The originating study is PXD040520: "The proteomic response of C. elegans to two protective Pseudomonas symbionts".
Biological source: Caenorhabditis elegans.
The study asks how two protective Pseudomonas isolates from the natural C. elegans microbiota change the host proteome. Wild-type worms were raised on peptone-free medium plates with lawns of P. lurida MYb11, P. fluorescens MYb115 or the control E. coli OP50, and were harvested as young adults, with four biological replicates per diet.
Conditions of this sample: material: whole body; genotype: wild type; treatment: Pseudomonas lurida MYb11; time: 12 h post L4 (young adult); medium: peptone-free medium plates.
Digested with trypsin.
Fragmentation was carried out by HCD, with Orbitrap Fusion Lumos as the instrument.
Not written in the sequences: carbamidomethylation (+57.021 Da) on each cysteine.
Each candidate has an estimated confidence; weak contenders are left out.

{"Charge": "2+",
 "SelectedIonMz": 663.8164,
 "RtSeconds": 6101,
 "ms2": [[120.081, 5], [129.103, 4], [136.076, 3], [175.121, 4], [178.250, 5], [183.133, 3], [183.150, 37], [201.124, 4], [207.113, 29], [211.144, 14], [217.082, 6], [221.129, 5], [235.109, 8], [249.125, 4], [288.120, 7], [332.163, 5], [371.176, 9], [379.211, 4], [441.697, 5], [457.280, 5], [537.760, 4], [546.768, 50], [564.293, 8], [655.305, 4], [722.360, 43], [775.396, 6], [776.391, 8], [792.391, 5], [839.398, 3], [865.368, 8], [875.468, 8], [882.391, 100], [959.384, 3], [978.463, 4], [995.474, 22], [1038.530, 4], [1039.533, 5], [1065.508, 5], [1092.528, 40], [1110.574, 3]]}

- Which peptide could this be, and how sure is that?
  SFPICGTGQFGR
P(correct): 0.99

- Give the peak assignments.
  120.081 [F immonium] | 175.121 [y1] | 183.150 [internal PI-CO] | 207.113 [a2] | 211.144 [internal PI] | 235.109 [b2] | 332.163 [b3] | 371.176 [internal PIC] | 379.211 [y3] | 441.697 [y8++] | 537.760 [y10-H2O++] | 546.768 [y10++] | 564.293 [y5] | 655.305 [precursor-NH3++] | 722.360 [y7] | 865.368 [y8-NH3] | 882.391 [y8] | 995.474 [y9] | 1092.528 [y10]

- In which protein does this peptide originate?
  Peroxidase skpo-1 (skpo-1, Q20616), residues 262 to 273.

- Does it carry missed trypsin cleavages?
  The peptide contains none.

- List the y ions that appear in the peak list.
  y1, y3, y5, y7, y8, y9 and y10.